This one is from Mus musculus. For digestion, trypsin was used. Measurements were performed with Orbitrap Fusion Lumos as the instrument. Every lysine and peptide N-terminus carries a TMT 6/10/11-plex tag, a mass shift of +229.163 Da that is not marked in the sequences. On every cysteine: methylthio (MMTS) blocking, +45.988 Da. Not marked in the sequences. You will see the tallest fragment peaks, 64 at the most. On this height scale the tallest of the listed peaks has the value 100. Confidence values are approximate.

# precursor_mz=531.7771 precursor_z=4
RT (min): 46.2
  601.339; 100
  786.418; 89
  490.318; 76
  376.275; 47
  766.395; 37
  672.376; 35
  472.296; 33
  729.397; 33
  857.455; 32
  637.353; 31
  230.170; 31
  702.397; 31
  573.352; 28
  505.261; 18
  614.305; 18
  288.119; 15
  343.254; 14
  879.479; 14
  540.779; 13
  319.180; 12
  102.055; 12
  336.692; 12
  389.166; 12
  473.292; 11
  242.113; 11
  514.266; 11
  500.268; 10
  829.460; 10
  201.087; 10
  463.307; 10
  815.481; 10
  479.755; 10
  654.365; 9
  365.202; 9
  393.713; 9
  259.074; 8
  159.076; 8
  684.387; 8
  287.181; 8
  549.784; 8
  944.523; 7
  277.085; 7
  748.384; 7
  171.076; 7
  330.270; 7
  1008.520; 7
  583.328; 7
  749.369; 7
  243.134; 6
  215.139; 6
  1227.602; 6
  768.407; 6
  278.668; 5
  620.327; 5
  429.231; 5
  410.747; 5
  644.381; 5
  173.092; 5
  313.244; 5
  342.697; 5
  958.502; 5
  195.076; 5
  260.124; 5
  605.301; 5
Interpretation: LEEAGGATSAQ(deam)IEM(ox)NK [moderate]; or LEEAGGATSAQIEM(ox)NK isolated at M+1 [very low]
Either deamidation, or the instrument picked a heavier isotope.
Fragment ions for the leading candidate: y1 at 376.275, y2 at 490.318, y3 at 637.353, y3^2+ at 319.180, y4 at 766.395, y5 at 879.479, y6 at 1008.520, b1 at 343.254, b2 at 472.296, b3 at 601.339, b4 at 672.376, b5 at 729.397, b6 at 786.418, b7 at 857.455, b8 at 958.502, y2-17 at 473.292, y3-64 at 573.352, y3-17 at 620.327, y3-64^2+ at 287.181, y4-64 at 702.397, y4-18 at 748.384, y4-17 at 749.369, y5-64 at 815.481, y6-64 at 944.523, b3-18 at 583.328, b4-18 at 654.365, b6-18 at 768.407, b11-18 at 1227.602, a4 at 644.381, a7 at 829.460, int(SA) at 159.076, int(AT) at 173.092, int(EA) at 201.087, int(Q(deam)I-28) at 215.139, int(ATS-18) at 242.113, int(Q(deam)I) at 243.134, int(EM(ox)-18) at 259.074, int(ATS) at 260.124, int(EM(ox)) at 277.085, int(SAQ(deam)) at 288.119, int(TSAQ(deam)) at 389.166, imm(E) at 102.055, tag ion at 230.170